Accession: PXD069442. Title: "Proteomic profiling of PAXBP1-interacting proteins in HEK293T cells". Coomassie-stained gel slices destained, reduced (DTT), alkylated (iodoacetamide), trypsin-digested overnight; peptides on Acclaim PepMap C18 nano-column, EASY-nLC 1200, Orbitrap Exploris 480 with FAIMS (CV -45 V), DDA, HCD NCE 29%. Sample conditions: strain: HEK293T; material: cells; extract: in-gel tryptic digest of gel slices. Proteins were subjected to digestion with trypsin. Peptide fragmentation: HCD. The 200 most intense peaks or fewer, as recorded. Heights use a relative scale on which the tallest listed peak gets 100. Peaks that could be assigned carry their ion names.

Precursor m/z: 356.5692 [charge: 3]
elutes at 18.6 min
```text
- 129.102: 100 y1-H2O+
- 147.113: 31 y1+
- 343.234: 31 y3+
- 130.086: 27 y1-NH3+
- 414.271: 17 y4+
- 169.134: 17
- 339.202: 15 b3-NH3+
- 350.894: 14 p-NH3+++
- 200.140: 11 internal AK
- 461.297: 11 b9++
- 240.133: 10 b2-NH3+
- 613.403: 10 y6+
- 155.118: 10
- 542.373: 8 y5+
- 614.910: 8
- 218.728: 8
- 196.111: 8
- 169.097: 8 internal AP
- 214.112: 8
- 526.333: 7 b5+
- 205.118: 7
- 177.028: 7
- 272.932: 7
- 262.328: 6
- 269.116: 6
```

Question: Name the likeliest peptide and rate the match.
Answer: KQVVAKAPVK (prob. 99%)